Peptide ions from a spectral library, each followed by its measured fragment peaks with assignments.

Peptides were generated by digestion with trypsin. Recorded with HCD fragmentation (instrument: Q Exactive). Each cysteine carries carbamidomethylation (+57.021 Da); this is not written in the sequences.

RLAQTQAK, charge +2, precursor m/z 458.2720
101.071 [33] Imm-Q,
129.066 [8],
129.102 [100] y1-H2O,
129.113 [7] a1,
130.086 [64] y1-NH3,
147.113 [85] y1,
155.083 [6],
157.109 [10],
169.097 [8],
175.119 [9],
186.124 [7],
200.140 [16] y2-H2O,
201.124 [6] y2-NH3,
212.103 [7],
213.125 [13],
214.118 [23],
218.150 [70] y2,
226.155 [10],
235.148 [10] b4++,
244.166 [86],
262.669 [10],
270.191 [6] b2,
271.674 [9],
276.666 [42] b5-H2O++,
284.159 [8],
285.180 [30],
285.674 [20] b5++,
329.182 [13] y3-NH3,
340.696 [15] b6-H2O++,
341.229 [16] b3,
355.197 [6],
409.234 [6],
436.263 [9],
440.289 [23],
440.753 [9],
447.259 [11] y4,
449.269 [14] p-H2O++,
449.759 [47] p-NH3++,
469.289 [64] b4,
526.314 [12],
542.339 [21] a5,
552.327 [27] b5-H2O,
553.318 [7],
570.337 [56] b5,
587.369 [29],
604.341 [16],
646.354 [8] y6,
653.375 [8],
654.368 [11],
670.400 [39] a6,
681.369 [13] b6-NH3,
698.395 [100] b6,
703.410 [23],
724.408 [12],
741.437 [82] a7,
752.407 [10] b7-NH3,
759.434 [6] y7,
769.430 [61] b7,
786.458 [9],
787.443 [25],
800.427 [7],
817.450 [18],
828.415 [7],
856.488 [7]
Confidence: secure

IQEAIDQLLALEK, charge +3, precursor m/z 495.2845
101.071 [17] Imm-Q,
103.117 [21],
147.114 [21] y1,
157.134 [22],
163.112 [51],
178.053 [58],
186.840 [18],
192.208 [19],
210.026 [100],
225.196 [19],
242.150 [18] b2,
254.222 [22],
258.143 [23] y2-H2O,
389.240 [28] y3,
442.229 [31] b4,
460.274 [34] y4,
477.364 [21],
573.362 [42] y5,
649.121 [21]
Confidence: secure